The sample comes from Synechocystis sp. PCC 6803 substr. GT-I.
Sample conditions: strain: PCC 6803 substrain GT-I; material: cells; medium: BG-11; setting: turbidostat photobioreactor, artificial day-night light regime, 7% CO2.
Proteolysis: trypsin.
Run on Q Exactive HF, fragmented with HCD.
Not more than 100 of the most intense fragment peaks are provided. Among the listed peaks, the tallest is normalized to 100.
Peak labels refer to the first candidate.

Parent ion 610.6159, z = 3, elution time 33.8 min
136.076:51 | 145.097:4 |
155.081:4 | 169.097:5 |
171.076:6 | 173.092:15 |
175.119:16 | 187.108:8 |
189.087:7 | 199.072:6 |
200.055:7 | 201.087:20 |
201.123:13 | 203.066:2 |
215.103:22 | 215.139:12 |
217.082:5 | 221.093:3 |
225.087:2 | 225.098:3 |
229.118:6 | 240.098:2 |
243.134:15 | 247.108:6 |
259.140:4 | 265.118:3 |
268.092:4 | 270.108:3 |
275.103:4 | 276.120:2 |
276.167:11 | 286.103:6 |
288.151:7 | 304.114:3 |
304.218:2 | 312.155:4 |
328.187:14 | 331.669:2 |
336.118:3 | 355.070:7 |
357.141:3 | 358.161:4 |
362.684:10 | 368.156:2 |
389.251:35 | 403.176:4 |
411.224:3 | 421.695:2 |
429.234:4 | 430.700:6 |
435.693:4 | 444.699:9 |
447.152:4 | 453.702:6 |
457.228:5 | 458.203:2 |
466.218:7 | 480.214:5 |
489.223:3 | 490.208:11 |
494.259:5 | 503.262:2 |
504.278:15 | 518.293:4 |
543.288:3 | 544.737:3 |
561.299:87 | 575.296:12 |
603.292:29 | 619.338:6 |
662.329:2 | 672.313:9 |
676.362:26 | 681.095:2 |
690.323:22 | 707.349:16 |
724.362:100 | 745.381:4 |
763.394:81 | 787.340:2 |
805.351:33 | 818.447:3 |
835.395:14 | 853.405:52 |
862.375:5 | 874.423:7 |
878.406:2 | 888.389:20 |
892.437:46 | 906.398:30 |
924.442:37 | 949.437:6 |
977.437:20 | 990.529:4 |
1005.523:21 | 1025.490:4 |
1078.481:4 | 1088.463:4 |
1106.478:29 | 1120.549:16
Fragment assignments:
175.119	y1
276.167	y2
389.251	y3
504.278	y4
561.299	y5
724.362	y6
362.684	y6^2
853.405	y7
924.442	y8
1025.490	y9
288.151	b2
403.176	b3
490.208	b4
603.292	b5
690.323	b6
805.351	b7
906.398	b8
453.702	b8^2
977.437	b9
489.223	b9^2
1106.478	b10
259.140	y2-NH3
543.288	y5-H2O
835.395	y7-H2O
672.313	b6-H2O
787.340	b7-H2O
888.389	b8-H2O
444.699	b8-H2O^2
480.214	b9-H2O^2
1088.463	b10-H2O
544.737	b10-H2O^2
575.296	a5
662.329	a6
878.406	a8
949.437	a9
1078.481	a10
145.097	internal TA-CO
155.081	internal TA-H2O
173.092	internal TA
189.087	internal N(+0.98)T-CO
199.072	internal N(+0.98)T-H2O
201.087	internal AE
201.123	internal SI
203.066	internal DS
215.139	internal LT
217.082	internal N(+0.98)T
221.093	internal YG
229.118	internal DL
286.103	internal SN(+0.98)T-H2O
304.114	internal SN(+0.98)T
336.118	internal YGD
136.076	imm. Y
Possible peptides: {"MRDSISN(+0.98)TAEYGDLTR": "99%"}
Monoisotopic mass: 1828.8261 Da | Matched intensity: 67% | Organism: Synechocystis sp. | Neutral mass: 1828.826 Da | Order not fixed by the main ion series: M1-R2